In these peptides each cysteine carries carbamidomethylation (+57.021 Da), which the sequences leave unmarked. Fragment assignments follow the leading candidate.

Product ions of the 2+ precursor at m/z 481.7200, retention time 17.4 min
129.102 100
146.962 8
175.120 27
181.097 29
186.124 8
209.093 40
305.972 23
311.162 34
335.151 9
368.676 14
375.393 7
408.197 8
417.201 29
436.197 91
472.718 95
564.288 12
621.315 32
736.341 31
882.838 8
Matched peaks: 175.12 y(1); 335.15 y(2); 436.20 y(3); 564.29 y(4); 621.32 y(5); 311.16 y(5)++; 736.34 y(6); 368.68 y(6)++; 417.20 y(7)++; 408.20 y(7)-H2O++; 209.09 b(2)-H2O; 472.72 parent-H2O++; 186.12 int GK
Proposed peptides:
1. EPDGKTCR - 99%
Theoretical neutral mass: 961.4287 Da
Precursor error: -3.4 ppm
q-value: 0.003
From protein: Low-density lipoprotein receptor-related protein 2 (LRP2, P98164)
Residues: 3185-3192
Taxon: Homo sapiens
Order taken from the database: none

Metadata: The sample material stems from Homo sapiens. Recorded for this sample: run type: fraction series; material: kidney cortex biopsy, pooled; fraction: gel slice 01. Digestion was done with trypsin. Acquisition instrument: Q Exactive HF.